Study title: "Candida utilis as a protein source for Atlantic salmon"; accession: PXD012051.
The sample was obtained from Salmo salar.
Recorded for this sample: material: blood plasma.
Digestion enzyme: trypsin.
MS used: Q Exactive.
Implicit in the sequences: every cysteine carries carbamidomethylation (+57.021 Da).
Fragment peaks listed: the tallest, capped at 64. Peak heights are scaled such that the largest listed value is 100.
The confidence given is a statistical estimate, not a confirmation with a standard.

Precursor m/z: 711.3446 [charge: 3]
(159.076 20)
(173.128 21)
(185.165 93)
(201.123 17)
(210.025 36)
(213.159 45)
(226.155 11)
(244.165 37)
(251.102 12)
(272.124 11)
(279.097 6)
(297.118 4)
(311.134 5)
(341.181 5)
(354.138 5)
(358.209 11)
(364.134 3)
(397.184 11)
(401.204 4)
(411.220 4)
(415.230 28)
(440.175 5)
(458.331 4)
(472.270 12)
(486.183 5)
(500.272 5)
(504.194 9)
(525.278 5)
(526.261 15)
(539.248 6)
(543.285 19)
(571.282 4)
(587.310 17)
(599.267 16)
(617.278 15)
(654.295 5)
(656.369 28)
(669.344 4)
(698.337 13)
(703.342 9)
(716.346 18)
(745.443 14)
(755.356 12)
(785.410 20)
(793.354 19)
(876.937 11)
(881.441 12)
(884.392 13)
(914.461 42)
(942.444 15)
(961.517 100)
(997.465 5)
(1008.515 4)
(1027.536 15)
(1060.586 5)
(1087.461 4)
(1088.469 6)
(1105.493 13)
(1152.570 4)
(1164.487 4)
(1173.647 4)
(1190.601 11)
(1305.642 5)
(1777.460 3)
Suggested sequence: GEGQGQAAKDYIEELQGNPK - very high, 99%
PTMs: none
Theoretical neutral mass: 2131.0182 Da
Precursor error: -2.9 ppm
Bond coverage: 10 of 19
Measured neutral mass: 2131.012 Da
Stretches of unproven order: G1-K9, P19-K20
Marked peaks:
(159.076 20) = a2
(173.128 21) = unassigned
(185.165 93) = unassigned
(201.123 17) = unassigned
(210.025 36) = unassigned
(213.159 45) = unassigned
(226.155 11) = y2-H2O
(244.165 37) = y2
(251.102 12) = unassigned
(272.124 11) = unassigned
(279.097 6) = unassigned
(297.118 4) = unassigned
(311.134 5) = unassigned
(341.181 5) = y3-NH3
(354.138 5) = b4-H2O
(358.209 11) = y3
(364.134 3) = unassigned
(397.184 11) = int(QGNP)
(401.204 4) = unassigned
(411.220 4) = unassigned
(415.230 28) = y4
(440.175 5) = unassigned
(458.331 4) = unassigned
(472.270 12) = unassigned
(486.183 5) = unassigned
(500.272 5) = unassigned
(504.194 9) = unassigned
(525.278 5) = unassigned
(526.261 15) = y5-NH3
(539.248 6) = unassigned
(543.285 19) = y5
(571.282 4) = unassigned
(587.310 17) = unassigned
(599.267 16) = unassigned
(617.278 15) = unassigned
(654.295 5) = unassigned
(656.369 28) = y6
(669.344 4) = unassigned
(698.337 13) = unassigned
(703.342 9) = unassigned
(716.346 18) = unassigned
(745.443 14) = unassigned
(755.356 12) = unassigned
(785.410 20) = y7
(793.354 19) = unassigned
(876.937 11) = unassigned
(881.441 12) = unassigned
(884.392 13) = unassigned
(914.461 42) = y8
(942.444 15) = b10
(961.517 100) = unassigned
(997.465 5) = unassigned
(1008.515 4) = unassigned
(1027.536 15) = y9
(1060.586 5) = unassigned
(1087.461 4) = b11-H2O
(1088.469 6) = b11-NH3
(1105.493 13) = b11
(1152.570 4) = unassigned
(1164.487 4) = unassigned
(1173.647 4) = unassigned
(1190.601 11) = y10
(1305.642 5) = y11
(1777.460 3) = unassigned